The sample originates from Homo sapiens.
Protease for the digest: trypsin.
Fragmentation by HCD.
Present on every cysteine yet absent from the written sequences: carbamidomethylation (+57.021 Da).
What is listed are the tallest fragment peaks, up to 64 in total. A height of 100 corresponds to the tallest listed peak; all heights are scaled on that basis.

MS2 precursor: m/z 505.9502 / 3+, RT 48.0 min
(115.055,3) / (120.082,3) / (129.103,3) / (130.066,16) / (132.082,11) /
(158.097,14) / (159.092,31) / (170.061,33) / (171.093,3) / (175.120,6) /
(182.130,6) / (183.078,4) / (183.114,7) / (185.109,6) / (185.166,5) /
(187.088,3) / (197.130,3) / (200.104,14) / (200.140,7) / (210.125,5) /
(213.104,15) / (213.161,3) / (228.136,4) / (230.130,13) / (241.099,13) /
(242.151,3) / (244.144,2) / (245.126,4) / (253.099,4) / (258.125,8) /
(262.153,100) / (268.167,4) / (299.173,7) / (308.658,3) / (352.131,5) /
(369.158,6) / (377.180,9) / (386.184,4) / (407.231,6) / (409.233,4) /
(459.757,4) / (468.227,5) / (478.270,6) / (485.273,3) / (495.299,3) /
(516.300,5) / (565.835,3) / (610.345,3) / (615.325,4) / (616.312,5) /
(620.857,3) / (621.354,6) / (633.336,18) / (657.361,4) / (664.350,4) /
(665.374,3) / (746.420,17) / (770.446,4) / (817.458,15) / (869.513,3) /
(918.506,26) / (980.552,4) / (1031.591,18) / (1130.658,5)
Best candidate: WAQVLTALQKDSR
Posterior probability: 99%
Close rivals: -
Modified residues: none; Matched intensity: 65%; Bonds covered: 10 of 12; Protein: TBC1 domain family member 14 (TBC1D14, Q9P2M4); Protein positions: 670-682
Fragment matches:
* 159.092 = immonium W
* 175.120 = y1
* 185.166 = internal-VL-CO
* 200.104 = internal-AQ
* 200.140 = internal-QV-CO
* 213.161 = internal-VL
* 228.136 = internal-QV
* 230.130 = a2
* 242.151 = internal-LQ
* 244.144 = y2-H2O
* 245.126 = y2-NH3
* 258.125 = b2
* 262.153 = y2
* 299.173 = internal-AQV
* 308.658 = y5-NH3++
* 369.158 = b3-NH3
* 377.180 = y3
* 386.184 = b3
* 409.233 = y7++
* 459.757 = y8++
* 468.227 = b4-NH3
* 485.273 = internal-LQKD
* 516.300 = y9++
* 565.835 = y10++
* 615.325 = y5-H2O
* 616.312 = y5-NH3
* 620.857 = y11-H2O++
* 621.354 = y11-NH3++
* 633.336 = y5
* 746.420 = y6
* 817.458 = y7
* 918.506 = y8
* 1031.591 = y9
* 1130.658 = y10